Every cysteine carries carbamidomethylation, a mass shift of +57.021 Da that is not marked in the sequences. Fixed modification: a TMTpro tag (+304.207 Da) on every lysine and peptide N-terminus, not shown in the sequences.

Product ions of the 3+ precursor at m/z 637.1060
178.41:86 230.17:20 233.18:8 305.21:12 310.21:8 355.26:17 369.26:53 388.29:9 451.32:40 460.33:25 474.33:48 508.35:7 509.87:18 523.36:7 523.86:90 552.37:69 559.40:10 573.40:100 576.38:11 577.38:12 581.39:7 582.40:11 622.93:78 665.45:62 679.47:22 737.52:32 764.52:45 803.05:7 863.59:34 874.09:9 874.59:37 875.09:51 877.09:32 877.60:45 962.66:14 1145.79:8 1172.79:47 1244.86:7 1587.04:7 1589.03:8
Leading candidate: KPIVVVLTK (very high)
Chemical formula: C72[13C]21H164N14[15N]6O20 | Calculated monoisotopic mass: 1908.2957 Da | Share of listed intensity explained: 64% | Bond coverage: 7 of 8 | Source protein: Rho GTPase-activating protein 35 (ARHGAP35, Q9NRY4) | Location: 193-201 | Organism: Homo sapiens | Measured neutral mass: 1908.296 Da | Order not shown by the fragments: P2-I3
What each peak is: 451.32 -> y1+; 552.37 -> y2+; 665.45 -> y3+; 764.52 -> y4+; 863.59 -> y5+; 962.66 -> y6+; 1172.79 -> y8+; 737.52 -> b1+; 369.26 -> b1++; 474.33 -> b3++; 523.86 -> b4++; 1145.79 -> b5+; 573.40 -> b5++; 1244.86 -> b6+; 622.93 -> b6++; 679.47 -> b7++; 310.21 -> PIV internal; 508.35 -> PIVVV internal; 305.21 -> cleaved tag

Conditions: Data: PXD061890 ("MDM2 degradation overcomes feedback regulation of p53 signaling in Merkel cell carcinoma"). Origin (species): Homo sapiens. Digested with trypsin. Note that the data were acquired on Orbitrap Fusion Lumos with HCD fragmentation.